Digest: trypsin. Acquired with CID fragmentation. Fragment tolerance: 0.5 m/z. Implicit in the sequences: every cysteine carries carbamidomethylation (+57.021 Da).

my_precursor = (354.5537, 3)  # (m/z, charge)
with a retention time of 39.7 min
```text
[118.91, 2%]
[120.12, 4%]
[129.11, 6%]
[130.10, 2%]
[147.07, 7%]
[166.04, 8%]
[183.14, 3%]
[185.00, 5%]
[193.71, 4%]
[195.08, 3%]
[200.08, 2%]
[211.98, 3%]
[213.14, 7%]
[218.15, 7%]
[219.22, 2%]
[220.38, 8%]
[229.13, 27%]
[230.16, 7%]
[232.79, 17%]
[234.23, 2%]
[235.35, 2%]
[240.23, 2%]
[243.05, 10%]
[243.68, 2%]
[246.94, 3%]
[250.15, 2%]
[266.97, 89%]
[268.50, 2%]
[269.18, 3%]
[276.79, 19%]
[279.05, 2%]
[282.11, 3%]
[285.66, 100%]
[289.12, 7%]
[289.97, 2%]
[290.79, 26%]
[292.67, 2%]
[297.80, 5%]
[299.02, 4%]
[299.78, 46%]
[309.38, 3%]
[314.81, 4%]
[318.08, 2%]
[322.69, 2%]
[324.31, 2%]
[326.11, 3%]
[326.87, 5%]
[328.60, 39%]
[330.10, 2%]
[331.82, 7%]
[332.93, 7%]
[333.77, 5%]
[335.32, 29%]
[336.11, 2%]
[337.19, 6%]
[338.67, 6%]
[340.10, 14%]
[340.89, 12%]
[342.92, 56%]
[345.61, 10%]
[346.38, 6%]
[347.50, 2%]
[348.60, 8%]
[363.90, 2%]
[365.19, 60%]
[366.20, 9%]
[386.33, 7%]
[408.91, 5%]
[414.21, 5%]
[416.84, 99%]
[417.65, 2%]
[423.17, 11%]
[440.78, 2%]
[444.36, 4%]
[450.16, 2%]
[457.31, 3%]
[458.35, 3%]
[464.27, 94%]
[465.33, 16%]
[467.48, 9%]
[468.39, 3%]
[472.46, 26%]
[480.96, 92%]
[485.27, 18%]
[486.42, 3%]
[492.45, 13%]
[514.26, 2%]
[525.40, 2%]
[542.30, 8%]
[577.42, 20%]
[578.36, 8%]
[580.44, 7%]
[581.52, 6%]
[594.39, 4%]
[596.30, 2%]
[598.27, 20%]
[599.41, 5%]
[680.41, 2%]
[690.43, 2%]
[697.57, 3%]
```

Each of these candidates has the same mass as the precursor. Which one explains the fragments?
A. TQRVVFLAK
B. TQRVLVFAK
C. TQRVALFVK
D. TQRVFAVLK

The answer is B. The counts of b and y ions that match are 17 for A, 21 for B, 15 for C and 12 for D.

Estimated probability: 99%
Peak assignments: 120.12 is Imm-F | 147.07 is y(1) | 218.15 is y(2) | 232.79 is y(4)^2+ | 243.05 is b(4)^2+ | 290.79 is b(5)-18^2+ | 299.78 is b(5)^2+ | 348.60 is precursor-18^3+ | 365.19 is y(3) | 366.20 is y(3) isotope | 416.84 is y(7)^2+ | 423.17 is b(7)^2+ | 464.27 is y(4) | 465.33 is y(4) isotope | 480.96 is y(8)^2+ | 485.27 is b(4) | 486.42 is b(4) isotope | 577.42 is y(5) | 578.36 is y(5) isotope | 598.27 is b(5) | 599.41 is b(5) isotope